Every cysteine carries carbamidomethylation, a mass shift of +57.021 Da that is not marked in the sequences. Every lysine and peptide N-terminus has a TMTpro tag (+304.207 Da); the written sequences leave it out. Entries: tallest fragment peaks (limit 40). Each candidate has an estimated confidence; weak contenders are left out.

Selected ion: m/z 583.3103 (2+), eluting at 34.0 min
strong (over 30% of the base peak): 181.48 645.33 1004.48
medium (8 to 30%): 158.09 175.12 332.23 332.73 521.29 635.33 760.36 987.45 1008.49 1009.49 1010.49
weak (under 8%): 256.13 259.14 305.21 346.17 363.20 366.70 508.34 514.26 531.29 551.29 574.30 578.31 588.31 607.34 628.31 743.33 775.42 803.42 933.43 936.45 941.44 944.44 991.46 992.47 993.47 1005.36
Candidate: TDGGPASTR - 0.99
Modified residues: only the fixed ones; Molecular formula: C41[13C]7H81N13[15N]2O18; Theoretical neutral mass: 1164.6060 Da; Intensity explained: 48%; Taxon: Mus musculus; Residues the ladder does not order: P5-A6, S7-T8
Interpreted peaks: 645.33 is y(7) | 175.12 is y(1) | 635.33 is b(4) | 521.29 is b(2) | 158.09 is y(1)-NH3 | 760.36 is y(8) | 346.17 is y(3)-NH3 | 588.31 is y(6) | 578.31 is b(3) | 531.29 is y(5) | 259.14 is y(2)-NH3 | 607.34 is a(4) | 363.20 is y(3) | 305.21 is cleaved tag | 775.42 is a(6) | 574.30 is precursor-H2O²⁺ | 743.33 is y(8)-NH3 | 803.42 is b(6) | 514.26 is y(5)-NH3 | 628.31 is y(7)-NH3 | 256.13 is int. PAS

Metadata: The study covers Homo sapiens and Mus musculus. Experimental condition: run type: fraction series; material: hippocampus; tmt channels: wild type and Crbn knockout mice (4 each); fraction: 7. Digested with trypsin. The instrument was Orbitrap Eclipse, and the fragmentation method was HCD.